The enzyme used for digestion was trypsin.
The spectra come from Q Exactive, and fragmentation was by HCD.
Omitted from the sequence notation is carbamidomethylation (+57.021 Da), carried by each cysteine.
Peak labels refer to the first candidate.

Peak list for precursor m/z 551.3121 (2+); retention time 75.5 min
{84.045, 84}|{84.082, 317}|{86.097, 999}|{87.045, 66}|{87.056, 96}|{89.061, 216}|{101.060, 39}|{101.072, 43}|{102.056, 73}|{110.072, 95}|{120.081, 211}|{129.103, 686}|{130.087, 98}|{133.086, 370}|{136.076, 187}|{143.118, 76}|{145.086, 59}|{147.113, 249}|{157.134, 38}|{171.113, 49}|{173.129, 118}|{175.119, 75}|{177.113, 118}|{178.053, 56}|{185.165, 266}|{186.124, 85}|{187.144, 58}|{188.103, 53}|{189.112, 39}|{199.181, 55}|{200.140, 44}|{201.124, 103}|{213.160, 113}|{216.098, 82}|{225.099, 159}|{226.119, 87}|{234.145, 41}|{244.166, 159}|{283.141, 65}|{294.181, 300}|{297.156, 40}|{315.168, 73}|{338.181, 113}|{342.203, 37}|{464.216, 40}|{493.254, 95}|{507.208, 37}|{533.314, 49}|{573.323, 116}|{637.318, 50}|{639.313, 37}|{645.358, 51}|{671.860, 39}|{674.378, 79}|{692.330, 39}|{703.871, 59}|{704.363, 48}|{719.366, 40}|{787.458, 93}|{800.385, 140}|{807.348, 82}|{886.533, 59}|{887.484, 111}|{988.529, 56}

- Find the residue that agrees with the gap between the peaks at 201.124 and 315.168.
  The separation is 114.044, consistent with asparagine (N) at residue mass 114.043.

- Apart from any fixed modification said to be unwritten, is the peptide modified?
  No, none.

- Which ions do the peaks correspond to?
  imm. E-H2O = 84.045; imm. K-NH3 = 84.082; imm. L/I = 86.097; imm. N = 87.056; imm. E = 102.056; y1-H2O = 129.103; y1-NH3 = 130.087; y1 = 147.113; a2 = 173.129; b2 = 201.124; y2 = 244.166; b3-H2O = 297.156; b3 = 315.168; y5 = 573.323; y6 = 674.378; y7 = 787.458; y9 = 988.529

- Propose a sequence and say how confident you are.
  LSNLTESIPK (99%)

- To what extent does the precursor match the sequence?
  The m/z calculates to 551.3111, so the error is +1.7 ppm.

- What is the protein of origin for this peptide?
  Conserved oligomeric Golgi complex subunit 3 (COG3, P40094), residues 142 to 151.

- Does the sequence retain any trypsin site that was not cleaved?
  Zero missed sites.

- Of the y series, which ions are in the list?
  y1, y2, y5, y6, y7 and y9.